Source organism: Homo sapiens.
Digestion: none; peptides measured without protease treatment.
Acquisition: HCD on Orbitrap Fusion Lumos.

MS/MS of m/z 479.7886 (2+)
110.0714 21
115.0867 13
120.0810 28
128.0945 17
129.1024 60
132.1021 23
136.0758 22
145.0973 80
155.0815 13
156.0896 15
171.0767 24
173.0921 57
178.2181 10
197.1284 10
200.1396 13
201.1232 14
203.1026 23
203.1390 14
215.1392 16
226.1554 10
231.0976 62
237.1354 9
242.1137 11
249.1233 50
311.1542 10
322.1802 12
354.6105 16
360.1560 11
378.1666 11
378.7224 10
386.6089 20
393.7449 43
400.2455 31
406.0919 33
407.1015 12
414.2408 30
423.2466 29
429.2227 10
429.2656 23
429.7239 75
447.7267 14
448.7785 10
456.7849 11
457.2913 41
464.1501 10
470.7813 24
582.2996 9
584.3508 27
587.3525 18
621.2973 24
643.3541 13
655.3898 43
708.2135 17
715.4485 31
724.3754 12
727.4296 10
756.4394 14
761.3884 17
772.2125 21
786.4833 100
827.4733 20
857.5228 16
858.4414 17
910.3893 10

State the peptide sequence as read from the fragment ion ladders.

The precursor ion (m/z 479.7886, charge 2+) has a neutral mass of 957.563 Da.

y ladder, starting at 19.018 for water plus a proton, read from the C-terminus:
y1 132.1021: +113.0843 = L/I
y2 203.1390: +71.0369 = A
y? 587.3525: +384.2135 = a stretch of undetermined residues
y? 715.4485: +128.0960 = K
y? 786.4833: +71.0348 = A
y? 857.5228: +71.0395 = A
Mass difference, last y ion to MH+: 101.05 = T

Reading the b ions from the N-terminus, with a proton (1.007) as the start:
b2 173.0921: +172.0848 = tentatively A + T, order unknown
b? 643.3541: +470.2620 = a stretch of undetermined residues
b? 756.4394: +113.0853 = L/I
b? 827.4733: +71.0339 = A
Taking water and the last b ion from MH+ leaves 113.09 = L/I

Across the two ladders, b 643.3541 to the complement of y 587.3525: 271.13 = tentatively D + R, order unknown

That gives TAAK<gap 271.13>LAL; these steps do not settle the rest. L = Leu or Ile.

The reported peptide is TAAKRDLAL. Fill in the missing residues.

RD accounts for the 271.13 gap (calc. 271.128).
Calculated mass 957.561 Da; observed 957.563 Da.

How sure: 99%
Annotated peaks: y7 (786.4833); a2 (145.0973); b2 (173.0921); y7^2 (393.7449); y6 (715.4485); b8^2 (414.2408); precursor-18^2 (470.7813); y1 (132.1021); y8^2 (429.2656); b8 (827.4733); y5 (587.3525); y8 (857.5228); y2 (203.1390); b7 (756.4394); b2-18 (155.0815); b6 (643.3541); b6^2 (322.1802); b7^2 (378.7224)